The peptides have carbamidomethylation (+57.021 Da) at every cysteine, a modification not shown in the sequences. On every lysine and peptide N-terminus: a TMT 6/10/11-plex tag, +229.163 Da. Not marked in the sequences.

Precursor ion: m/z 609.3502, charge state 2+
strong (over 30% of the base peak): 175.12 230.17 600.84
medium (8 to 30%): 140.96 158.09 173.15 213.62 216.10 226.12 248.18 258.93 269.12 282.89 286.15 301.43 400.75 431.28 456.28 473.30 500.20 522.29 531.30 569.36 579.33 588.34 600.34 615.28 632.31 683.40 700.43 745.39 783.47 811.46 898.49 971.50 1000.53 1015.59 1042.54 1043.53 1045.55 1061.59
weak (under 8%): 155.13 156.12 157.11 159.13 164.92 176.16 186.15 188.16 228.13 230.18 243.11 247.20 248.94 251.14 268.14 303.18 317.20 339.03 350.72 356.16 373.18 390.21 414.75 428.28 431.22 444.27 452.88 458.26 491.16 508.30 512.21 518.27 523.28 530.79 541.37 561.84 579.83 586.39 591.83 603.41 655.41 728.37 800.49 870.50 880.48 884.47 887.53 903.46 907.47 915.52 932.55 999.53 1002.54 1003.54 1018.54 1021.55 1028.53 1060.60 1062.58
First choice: SRLNQSQR
Certainty: very strong
Molecular formula: C46[13C]4H89N18[15N]O16
Calculated monoisotopic mass: 1216.6839 Da
Error: +1.6 ppm
Explained intensity: 50%
Backbone bonds with an ion: 7 of 7
Marked peaks: 175.12 = y1, 303.18 = y2, 390.21 = y3, 518.27 = y4, 632.31 = y5, 745.39 = y6, 317.20 = b1, 473.30 = b2, 586.39 = b3, 700.43 = b4, 350.72 = b4^2, 414.75 = b5^2, 915.52 = b6, 458.26 = b6^2, 522.29 = b7^2, 157.11 = y1-18, 158.09 = y1-17, 286.15 = y2-17, 373.18 = y3-17, 615.28 = y5-17, 728.37 = y6-17, 884.47 = y7-17, 456.28 = b2-17, 569.36 = b3-17, 683.40 = b4-17, 811.46 = b5-17, 898.49 = b6-17, 887.53 = a6, 600.34 = precursor-18^2, 600.84 = precursor-17^2, 216.10 = QS internal, 228.13 = LN internal, 243.11 = NQ internal, 230.17 = cleaved tag

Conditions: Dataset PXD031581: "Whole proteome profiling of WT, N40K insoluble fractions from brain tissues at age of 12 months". Species: Mus musculus. Protease for the digest: trypsin. Instrument = Q Exactive HF; fragmentation = HCD.